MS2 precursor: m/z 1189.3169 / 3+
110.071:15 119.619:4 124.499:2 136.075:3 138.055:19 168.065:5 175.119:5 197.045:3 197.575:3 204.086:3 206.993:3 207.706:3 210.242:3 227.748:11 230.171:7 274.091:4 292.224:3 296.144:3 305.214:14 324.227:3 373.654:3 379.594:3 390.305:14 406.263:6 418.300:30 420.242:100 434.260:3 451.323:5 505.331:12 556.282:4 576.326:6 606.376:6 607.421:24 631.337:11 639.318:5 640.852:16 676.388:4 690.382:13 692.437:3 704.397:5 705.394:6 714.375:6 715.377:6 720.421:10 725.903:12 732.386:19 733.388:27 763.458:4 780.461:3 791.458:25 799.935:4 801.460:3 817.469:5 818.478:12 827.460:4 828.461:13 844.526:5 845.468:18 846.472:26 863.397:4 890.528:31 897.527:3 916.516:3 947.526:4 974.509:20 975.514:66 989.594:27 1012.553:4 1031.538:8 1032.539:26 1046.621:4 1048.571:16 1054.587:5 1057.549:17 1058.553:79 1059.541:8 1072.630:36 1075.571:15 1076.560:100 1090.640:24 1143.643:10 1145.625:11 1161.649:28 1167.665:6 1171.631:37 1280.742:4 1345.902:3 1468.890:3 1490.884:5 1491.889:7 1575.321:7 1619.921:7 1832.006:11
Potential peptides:
  (+304.21)-LPGHAGSINEVAFHPDEPIIISASSDK(+304.21)R (confidence 99%)
Molecular formula: C146[13C]14H255N39[15N]4O48 | Monoisotopic mass: 3564.9186 Da | Mass error: +2.9 ppm | Intensity explained: 26% | Cleavages seen: 15 of 27 | Source protein: U5 small nuclear ribonucleoprotein 40 kDa protein (SNRNP40, Q96DI7) | Neutral mass: 3564.929 Da
Fragment assignments: 175.12 = y1 +R; 607.42 = y2 +K(+304.21); 1054.59 = y7; 1167.67 = y8 +I; 1280.74 = y9 +I; 1490.88 = y11 +PI; 1619.92 = y12 +E; 916.52 = y14++ +PD; 1058.55 = y16++ +FH; 1143.64 = y18++ +VA; 418.30 = b1 +(+304.21)-L; 780.46 = b5; 576.33 = b9++; 640.85 = b10++ +E; 690.38 = b11++ +V; 725.90 = b12++ +A; 1832.01 = b15 +FHP; 791.46 = y4-H2O; 801.46 = y12-H2O++; 390.31 = a1; 324.23 = internal-PII; 110.07 = immonium H; 305.21 = tag ion; 1491.89 = y11 M+1

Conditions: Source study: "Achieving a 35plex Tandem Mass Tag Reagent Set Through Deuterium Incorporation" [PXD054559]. The biological material was derived from Homo sapiens. Experimental condition: material: cells. The peptides come from proteins digested with trypsin. The fragmentation method was HCD.